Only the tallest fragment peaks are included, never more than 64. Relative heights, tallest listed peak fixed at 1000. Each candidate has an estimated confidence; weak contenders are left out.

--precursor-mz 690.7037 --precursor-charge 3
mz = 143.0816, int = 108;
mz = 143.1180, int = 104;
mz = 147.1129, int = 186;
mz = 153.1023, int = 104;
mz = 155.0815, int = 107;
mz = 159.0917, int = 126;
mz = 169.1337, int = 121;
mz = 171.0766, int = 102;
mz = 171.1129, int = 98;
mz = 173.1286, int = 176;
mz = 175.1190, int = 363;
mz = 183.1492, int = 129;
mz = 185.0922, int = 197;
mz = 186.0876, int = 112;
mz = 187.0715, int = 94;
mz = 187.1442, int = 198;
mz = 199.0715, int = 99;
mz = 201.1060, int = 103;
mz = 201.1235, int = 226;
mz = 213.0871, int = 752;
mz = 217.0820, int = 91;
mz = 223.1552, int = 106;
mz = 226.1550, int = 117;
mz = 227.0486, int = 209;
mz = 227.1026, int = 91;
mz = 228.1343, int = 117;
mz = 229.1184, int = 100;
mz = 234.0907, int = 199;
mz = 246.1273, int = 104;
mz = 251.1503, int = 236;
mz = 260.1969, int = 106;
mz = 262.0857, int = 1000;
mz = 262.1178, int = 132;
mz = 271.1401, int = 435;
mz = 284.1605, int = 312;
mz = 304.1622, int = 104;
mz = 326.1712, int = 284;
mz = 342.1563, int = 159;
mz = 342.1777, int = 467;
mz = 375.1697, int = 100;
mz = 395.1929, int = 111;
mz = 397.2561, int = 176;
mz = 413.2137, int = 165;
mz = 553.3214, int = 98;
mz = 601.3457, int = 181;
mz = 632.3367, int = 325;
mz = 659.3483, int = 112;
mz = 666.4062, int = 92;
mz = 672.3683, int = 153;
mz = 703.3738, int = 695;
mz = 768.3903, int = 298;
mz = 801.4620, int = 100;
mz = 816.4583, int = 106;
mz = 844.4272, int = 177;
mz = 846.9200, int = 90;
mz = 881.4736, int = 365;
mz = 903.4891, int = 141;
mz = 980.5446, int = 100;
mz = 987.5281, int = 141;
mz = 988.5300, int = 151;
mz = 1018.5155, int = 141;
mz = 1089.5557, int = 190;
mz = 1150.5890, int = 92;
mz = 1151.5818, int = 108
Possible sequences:
* KPELDAQLVGDSIASQLER picked at isotope +1, probability 85%
* anything else, probability 15%
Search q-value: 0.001
Neutral mass: 2069.089 Da (M+1 peak)
Fragment ions:
175.1190 y1
304.1622 y2
632.3367 y5
703.3738 y6
816.4583 y7
903.4891 y8
1018.5155 y9
226.1550 b2

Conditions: Digestion enzyme: trypsin. Instrument: Q Exactive; fragmentation: HCD.